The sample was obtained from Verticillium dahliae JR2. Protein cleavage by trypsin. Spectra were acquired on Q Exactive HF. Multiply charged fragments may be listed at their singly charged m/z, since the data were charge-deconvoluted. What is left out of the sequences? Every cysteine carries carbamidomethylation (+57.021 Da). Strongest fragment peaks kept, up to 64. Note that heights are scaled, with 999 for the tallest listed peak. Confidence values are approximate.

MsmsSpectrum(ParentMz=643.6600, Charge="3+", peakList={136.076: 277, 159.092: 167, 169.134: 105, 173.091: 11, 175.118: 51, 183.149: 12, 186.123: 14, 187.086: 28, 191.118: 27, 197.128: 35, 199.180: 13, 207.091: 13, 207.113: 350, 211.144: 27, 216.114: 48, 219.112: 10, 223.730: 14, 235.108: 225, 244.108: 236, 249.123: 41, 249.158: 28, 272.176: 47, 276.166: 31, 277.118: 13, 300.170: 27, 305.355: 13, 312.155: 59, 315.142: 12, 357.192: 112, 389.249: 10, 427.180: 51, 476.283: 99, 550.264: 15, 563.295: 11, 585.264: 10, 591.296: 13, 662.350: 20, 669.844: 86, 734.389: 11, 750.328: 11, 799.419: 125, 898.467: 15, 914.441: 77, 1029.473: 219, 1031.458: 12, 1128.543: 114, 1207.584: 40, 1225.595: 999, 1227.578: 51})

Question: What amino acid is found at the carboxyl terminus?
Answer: Arginine (R).

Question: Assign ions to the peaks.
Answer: 136.08 -> immonium Y | 159.09 -> immonium W | 169.13 -> internal PV-CO | 175.12 -> y1 | 183.15 -> internal LP-CO | 186.12 -> y3-H2O++ | 197.13 -> internal PV | 207.11 -> a2 | 211.14 -> internal LP | 216.11 -> internal GW-CO | 235.11 -> b2 | 244.11 -> internal GW | 272.18 -> internal WL-CO | 276.17 -> y2 | 300.17 -> internal WL | 312.16 -> internal PVD | 357.19 -> internal IGW | 389.25 -> y3 | 427.18 -> internal PVDD | 476.28 -> y4 | 563.30 -> a5 | 591.30 -> b5 | 669.84 -> y11++ | 799.42 -> y6 | 914.44 -> y7 | 1029.47 -> y8 | 1128.54 -> y9 | 1207.58 -> y10-H2O | 1225.60 -> y10

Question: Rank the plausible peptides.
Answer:
- AYIGWLPVDDWHSITR (confidence 0.99)

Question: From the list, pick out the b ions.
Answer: b2 and b5.

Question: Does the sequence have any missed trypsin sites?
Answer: Zero missed sites.

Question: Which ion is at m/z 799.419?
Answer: You are looking at y6 at m/z 799.419, which corresponds to the last 6 residues (WHSITR), charge 1+.